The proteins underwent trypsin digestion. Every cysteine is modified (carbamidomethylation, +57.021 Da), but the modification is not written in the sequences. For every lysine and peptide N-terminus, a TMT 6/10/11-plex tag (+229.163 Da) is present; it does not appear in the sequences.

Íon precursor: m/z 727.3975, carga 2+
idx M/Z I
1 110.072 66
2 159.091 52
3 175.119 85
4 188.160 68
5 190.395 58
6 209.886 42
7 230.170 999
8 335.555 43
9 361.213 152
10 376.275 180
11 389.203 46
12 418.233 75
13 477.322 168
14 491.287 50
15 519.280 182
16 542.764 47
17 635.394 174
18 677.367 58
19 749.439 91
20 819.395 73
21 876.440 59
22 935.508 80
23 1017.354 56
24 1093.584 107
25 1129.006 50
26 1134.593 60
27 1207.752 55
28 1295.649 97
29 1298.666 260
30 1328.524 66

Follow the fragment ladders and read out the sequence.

For precursor m/z 727.3975 and charge 2+: neutral mass 1452.780 Da.

y series from the C-terminal end, starting value H2O + H+ (19.018):
y1 376.275: +357.257 = K(+229.16)
y2 477.322: +101.047 = T
y4 635.394: +158.072 = maybe A + S, or G + T; order not shown
y5 749.439: +114.045 = N
y6 935.508: +186.069 = W
y8 1093.584: +158.076 = maybe A + S, or G + T; order not shown
From the final y ion to the full peptide (MH+): 360.20 = M with the terminal +229.16

b series, read from the N-terminus, starting from a proton (1.007):
b1 361.213: +360.206 = M with the terminal +229.16
b2 418.233: +57.020 = G
b3 519.280: +101.047 = T
b5 819.395: +300.115 = maybe H + Y, or N + W; order not shown

Sequence with mass gaps: MGTWN(158.072 Da)TK.

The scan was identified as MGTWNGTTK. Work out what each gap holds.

The gap of 158.072 is GT, calculated 158.069.
The peptide's calculated mass is 1452.780 Da.

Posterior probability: 0.99
Peak assignments:
* 159.091 = immonium W
* 230.170 = intact tag
* 361.213 = b1
* 376.275 = y1
* 418.233 = b2
* 477.322 = y2
* 491.287 = a3
* 519.280 = b3
* 635.394 = y4
* 749.439 = y5
* 819.395 = b5
* 876.440 = b6
* 935.508 = y6
* 1093.584 = y8